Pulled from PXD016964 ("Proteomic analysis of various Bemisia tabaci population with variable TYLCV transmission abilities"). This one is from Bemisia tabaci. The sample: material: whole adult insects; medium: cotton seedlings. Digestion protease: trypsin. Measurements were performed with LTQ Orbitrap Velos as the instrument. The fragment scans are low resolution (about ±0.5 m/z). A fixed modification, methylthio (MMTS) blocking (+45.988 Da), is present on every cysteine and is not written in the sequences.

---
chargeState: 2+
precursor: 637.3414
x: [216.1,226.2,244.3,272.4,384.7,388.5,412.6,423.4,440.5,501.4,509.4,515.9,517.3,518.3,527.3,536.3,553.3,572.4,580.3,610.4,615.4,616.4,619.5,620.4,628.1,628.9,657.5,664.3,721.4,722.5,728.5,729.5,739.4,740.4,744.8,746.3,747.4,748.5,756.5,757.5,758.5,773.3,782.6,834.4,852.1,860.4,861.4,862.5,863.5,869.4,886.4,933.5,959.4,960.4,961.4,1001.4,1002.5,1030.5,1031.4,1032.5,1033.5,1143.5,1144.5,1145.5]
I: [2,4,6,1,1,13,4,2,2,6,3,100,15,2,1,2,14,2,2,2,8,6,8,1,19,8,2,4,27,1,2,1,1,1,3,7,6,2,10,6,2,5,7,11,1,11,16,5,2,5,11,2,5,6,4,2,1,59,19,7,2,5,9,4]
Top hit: NEPVLGYLPGSK - 99%
Monoisotopic mass: 1272.6714 Da
Source protein: Multifunctional fusion protein (BEMITA_LOCUS764, A0A7S5HGP2)
Organism: Bemisia tabaci
Residues whose order the peaks leave open: P3-V4, P9-K12
Peak assignments:
  515.9 y10++
  1030.5 y10
  721.4 y7
  1031.4 y10 M+1
  628.1 precursor-H2O++
  553.3 b5
  886.4 b8
  834.4 y8
  756.5 b7-NH3
  757.5 b7-NH3 M+1
  501.4 y5
  773.3 b7
  869.4 b8-NH3
  226.2 b2-H2O
  664.3 y6
  580.3 y11++
  536.3 b5-NH3
  722.5 y7 M+1